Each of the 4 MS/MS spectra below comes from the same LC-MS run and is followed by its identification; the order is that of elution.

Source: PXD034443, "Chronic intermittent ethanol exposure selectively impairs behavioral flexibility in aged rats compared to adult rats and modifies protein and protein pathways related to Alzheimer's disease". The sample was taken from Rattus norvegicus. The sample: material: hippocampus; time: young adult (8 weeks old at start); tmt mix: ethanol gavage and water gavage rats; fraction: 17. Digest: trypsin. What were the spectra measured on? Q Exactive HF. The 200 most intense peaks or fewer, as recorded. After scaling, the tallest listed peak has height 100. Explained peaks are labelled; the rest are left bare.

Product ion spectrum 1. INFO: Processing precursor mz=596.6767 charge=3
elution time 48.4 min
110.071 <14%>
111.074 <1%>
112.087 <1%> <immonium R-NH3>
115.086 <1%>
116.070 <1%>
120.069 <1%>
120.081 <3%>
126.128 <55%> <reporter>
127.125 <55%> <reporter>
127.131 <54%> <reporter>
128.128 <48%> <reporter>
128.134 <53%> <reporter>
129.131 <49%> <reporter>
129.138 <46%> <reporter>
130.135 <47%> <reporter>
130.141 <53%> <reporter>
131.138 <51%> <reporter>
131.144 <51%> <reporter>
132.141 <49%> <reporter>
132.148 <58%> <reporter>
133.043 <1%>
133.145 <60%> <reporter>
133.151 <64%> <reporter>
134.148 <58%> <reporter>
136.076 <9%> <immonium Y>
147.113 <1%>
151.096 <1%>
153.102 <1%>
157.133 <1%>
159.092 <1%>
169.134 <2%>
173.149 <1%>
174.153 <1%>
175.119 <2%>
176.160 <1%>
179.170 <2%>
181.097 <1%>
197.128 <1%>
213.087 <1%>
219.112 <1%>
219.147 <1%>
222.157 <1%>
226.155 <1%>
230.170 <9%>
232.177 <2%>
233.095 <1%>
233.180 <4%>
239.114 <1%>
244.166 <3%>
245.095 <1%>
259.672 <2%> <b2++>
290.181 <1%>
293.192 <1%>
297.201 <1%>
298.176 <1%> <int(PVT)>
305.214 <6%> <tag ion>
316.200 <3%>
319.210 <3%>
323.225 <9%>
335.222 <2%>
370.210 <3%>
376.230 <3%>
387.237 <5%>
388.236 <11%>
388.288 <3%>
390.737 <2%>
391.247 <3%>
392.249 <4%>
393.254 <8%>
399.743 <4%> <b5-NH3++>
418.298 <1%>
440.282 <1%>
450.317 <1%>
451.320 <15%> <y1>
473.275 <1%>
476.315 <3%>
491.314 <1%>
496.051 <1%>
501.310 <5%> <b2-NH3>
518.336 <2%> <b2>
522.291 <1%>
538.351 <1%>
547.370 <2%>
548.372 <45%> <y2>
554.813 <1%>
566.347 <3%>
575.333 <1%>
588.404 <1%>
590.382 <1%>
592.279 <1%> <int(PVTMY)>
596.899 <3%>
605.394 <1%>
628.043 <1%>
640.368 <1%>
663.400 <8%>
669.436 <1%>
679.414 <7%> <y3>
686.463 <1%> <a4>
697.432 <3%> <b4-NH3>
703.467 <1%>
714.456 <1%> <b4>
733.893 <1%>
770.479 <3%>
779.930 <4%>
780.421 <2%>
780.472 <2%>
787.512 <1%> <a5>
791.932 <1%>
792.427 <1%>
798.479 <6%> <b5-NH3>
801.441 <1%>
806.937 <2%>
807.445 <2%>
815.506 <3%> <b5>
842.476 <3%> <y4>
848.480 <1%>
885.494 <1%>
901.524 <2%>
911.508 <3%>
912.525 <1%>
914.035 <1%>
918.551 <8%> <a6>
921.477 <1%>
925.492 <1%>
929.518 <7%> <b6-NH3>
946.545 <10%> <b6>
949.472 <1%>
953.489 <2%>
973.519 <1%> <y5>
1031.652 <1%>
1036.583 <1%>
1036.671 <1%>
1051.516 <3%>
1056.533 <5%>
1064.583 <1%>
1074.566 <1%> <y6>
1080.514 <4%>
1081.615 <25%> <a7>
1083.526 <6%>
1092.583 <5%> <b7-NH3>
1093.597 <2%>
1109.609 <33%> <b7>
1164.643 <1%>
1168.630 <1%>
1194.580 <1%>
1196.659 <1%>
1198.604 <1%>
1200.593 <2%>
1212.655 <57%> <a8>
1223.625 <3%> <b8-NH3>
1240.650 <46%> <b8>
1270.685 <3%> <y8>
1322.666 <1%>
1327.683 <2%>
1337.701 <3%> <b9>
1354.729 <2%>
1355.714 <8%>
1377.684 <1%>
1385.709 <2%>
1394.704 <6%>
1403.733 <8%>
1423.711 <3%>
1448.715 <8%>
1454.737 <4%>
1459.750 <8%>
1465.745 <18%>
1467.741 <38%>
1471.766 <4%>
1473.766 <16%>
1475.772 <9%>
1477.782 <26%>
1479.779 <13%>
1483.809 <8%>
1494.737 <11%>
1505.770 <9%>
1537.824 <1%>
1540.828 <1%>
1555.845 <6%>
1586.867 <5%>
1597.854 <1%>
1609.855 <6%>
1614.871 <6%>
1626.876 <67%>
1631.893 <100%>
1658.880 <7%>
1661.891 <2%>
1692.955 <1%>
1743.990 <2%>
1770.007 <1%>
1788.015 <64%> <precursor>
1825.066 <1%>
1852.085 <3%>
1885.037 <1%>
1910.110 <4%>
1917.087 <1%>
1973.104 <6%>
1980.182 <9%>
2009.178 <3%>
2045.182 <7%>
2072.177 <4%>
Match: [TMTpro]-GRPVTMYMPK[TMTpro], 99%
Elemental formula: C68[13C]14H136N16[15N]4O19S2

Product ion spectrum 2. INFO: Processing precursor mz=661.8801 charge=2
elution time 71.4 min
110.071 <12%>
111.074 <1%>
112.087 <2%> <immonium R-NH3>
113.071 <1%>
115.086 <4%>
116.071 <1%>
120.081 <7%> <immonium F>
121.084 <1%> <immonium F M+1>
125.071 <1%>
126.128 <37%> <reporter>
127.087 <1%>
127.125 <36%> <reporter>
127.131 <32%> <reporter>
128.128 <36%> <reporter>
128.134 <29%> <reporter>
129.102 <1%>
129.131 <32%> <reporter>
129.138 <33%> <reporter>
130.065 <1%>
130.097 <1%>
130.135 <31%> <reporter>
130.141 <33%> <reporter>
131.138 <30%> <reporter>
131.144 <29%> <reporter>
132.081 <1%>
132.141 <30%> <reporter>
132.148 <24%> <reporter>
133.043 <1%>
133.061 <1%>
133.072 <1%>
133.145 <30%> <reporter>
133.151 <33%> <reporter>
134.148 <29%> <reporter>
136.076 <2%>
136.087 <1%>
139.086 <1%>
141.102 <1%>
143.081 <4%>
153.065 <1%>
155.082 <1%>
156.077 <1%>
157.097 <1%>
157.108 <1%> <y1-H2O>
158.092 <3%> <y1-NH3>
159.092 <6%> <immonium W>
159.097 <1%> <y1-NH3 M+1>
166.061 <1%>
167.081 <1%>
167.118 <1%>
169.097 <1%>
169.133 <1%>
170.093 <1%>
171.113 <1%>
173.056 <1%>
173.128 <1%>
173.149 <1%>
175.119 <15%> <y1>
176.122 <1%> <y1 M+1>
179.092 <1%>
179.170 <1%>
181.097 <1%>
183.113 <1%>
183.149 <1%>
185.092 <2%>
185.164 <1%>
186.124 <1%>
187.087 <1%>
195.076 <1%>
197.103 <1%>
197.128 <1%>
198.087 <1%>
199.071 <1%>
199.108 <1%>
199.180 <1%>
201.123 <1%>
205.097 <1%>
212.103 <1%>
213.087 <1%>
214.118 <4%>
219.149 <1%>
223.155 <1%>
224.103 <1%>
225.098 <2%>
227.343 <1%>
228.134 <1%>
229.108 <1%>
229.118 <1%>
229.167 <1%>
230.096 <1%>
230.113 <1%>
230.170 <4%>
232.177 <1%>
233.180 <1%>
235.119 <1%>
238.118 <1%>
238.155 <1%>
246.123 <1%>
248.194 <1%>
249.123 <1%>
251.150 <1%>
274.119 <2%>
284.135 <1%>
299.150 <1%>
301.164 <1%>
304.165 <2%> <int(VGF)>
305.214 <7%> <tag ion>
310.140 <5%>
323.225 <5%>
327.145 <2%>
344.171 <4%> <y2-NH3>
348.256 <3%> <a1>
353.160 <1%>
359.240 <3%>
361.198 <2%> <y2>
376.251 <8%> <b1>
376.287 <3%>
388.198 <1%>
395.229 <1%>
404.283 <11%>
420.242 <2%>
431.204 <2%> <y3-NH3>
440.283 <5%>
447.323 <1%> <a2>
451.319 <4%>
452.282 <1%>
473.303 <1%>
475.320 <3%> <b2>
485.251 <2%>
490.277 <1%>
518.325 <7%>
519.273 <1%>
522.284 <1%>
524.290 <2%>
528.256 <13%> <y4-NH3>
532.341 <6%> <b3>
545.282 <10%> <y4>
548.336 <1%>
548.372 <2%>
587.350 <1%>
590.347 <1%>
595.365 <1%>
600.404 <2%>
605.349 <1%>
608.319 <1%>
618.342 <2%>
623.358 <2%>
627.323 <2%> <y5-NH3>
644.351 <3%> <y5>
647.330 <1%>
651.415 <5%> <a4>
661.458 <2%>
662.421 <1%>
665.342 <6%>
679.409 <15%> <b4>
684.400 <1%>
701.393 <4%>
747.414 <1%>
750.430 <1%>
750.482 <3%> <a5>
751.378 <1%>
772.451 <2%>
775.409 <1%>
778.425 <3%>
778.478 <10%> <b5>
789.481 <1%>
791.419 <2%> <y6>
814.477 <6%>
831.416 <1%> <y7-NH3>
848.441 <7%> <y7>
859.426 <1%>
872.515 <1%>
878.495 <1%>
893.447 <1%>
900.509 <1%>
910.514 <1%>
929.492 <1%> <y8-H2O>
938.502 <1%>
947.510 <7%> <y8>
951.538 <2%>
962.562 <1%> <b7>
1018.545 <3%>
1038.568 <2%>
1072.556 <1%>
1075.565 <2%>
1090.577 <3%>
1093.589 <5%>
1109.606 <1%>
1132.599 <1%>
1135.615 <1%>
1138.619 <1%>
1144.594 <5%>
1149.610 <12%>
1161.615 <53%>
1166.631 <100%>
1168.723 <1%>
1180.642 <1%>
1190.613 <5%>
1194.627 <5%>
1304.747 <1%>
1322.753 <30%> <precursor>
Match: [TMTpro]-AVGFVPSWR, 99%
Elemental formula: C57[13C]7H96N14[15N]2O14

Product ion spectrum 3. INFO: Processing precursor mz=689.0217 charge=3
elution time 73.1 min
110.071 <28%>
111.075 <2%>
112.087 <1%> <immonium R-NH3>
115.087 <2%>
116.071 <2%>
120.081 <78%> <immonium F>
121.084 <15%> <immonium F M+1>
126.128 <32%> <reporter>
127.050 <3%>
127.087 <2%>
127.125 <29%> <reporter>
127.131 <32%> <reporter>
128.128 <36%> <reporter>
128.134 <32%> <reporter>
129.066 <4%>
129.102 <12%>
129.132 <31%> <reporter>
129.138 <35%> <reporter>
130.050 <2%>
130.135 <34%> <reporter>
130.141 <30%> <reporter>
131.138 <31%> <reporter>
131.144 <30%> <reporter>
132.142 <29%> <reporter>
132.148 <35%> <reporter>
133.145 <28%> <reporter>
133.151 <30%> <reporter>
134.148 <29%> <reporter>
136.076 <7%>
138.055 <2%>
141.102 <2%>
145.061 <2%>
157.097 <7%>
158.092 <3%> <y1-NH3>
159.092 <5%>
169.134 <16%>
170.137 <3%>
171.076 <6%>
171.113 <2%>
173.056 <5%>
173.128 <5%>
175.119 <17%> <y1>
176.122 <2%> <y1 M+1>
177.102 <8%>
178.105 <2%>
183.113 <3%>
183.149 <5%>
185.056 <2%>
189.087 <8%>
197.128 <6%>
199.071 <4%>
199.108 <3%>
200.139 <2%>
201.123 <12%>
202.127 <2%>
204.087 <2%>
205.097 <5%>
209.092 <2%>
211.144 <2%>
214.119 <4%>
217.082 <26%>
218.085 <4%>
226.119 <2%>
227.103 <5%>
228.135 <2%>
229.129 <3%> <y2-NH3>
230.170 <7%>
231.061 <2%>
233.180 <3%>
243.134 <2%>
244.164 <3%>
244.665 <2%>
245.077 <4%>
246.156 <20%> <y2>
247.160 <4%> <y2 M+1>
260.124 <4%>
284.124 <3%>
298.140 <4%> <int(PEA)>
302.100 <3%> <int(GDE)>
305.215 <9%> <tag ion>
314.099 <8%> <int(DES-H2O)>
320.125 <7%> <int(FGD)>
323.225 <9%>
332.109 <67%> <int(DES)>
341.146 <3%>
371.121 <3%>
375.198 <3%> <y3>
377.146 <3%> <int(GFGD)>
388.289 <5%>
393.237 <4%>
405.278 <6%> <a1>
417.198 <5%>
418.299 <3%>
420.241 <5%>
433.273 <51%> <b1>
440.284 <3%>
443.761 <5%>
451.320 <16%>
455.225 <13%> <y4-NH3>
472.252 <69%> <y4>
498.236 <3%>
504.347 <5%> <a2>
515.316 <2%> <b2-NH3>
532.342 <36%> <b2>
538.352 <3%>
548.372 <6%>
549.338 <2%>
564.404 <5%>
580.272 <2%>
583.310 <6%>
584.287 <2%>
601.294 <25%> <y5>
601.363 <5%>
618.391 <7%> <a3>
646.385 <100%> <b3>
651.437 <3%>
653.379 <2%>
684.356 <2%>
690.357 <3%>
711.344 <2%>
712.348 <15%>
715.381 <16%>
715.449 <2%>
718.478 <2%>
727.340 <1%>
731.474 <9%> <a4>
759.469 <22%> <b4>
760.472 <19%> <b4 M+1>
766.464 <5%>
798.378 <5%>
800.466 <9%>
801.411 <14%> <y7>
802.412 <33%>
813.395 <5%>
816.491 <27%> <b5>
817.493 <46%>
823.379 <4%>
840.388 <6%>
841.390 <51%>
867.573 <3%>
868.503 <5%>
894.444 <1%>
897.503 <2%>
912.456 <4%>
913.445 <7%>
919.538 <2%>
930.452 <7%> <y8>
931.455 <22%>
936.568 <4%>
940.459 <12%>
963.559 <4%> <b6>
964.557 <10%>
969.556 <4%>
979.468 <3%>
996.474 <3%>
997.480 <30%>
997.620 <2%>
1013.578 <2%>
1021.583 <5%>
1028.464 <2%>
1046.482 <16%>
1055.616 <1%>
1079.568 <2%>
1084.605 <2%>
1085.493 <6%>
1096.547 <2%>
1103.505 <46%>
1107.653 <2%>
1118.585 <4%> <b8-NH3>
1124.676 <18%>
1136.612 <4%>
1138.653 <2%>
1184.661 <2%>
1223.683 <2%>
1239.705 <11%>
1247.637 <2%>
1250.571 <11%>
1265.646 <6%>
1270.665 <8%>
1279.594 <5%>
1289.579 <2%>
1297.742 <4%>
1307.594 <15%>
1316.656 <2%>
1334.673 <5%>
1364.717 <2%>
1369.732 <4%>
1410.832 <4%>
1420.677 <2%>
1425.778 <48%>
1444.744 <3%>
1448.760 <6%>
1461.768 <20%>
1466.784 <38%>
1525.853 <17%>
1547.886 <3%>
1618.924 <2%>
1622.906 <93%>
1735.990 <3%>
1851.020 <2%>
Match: [TMTpro]-QVNLGFGDESLEPEAR, 99%
Elemental formula: C83[13C]7H142N22[15N]2O31

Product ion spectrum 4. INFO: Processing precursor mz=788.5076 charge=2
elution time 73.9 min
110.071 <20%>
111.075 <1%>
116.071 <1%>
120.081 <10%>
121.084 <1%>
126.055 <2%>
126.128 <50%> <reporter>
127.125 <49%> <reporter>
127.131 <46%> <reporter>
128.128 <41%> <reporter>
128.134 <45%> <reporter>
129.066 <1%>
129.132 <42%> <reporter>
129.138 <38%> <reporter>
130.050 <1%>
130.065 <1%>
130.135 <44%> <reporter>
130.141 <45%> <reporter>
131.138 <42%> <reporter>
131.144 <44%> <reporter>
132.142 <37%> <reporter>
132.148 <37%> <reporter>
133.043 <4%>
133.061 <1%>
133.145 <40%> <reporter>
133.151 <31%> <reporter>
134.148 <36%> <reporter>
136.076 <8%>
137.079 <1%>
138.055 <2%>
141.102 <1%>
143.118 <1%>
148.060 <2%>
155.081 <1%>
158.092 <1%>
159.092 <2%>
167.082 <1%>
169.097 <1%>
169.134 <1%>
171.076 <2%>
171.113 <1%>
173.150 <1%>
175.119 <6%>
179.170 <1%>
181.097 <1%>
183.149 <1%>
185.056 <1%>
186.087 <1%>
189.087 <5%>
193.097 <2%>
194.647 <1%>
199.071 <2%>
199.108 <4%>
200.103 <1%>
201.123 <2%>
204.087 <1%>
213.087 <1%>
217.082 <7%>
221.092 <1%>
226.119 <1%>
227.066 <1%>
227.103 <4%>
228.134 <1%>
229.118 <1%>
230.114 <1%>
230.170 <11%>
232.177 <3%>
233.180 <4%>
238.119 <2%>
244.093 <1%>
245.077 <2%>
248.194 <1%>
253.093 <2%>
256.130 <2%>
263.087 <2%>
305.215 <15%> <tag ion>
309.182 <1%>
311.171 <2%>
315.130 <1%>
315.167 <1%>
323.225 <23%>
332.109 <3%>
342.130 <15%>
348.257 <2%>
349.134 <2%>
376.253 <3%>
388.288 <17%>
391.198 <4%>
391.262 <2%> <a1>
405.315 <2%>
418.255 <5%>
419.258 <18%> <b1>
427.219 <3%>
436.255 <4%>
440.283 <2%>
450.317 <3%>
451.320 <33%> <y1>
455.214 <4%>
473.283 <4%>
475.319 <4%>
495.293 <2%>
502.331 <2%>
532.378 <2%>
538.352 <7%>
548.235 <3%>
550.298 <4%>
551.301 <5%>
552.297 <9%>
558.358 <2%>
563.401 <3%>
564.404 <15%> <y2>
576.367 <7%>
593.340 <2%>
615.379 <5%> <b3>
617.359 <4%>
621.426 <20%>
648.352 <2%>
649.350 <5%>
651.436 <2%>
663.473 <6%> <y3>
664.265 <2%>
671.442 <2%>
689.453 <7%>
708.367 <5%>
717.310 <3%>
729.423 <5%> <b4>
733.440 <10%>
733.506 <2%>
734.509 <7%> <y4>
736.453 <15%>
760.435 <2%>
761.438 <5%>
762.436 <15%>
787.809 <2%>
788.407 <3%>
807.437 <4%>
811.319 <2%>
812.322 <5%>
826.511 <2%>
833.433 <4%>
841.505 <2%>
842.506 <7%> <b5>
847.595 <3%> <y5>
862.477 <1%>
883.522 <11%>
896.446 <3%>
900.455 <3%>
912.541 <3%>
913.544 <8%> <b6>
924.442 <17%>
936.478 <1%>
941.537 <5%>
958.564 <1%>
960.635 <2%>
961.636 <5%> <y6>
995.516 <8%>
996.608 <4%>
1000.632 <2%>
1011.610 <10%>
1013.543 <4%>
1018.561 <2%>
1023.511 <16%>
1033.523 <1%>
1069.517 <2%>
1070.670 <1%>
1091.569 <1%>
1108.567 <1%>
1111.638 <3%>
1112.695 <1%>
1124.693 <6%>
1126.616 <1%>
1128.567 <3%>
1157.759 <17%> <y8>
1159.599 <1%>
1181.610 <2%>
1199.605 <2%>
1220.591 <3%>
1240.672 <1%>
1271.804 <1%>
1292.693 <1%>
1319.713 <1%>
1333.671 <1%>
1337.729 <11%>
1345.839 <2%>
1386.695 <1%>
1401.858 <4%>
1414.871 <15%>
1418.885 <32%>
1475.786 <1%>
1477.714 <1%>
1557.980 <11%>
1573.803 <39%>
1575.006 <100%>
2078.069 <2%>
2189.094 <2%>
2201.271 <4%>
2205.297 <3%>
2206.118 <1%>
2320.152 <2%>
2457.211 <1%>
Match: [TMTpro]-NPVNLAVLK[TMTpro], 99%
Elemental formula: C60[13C]14H128N14[15N]4O18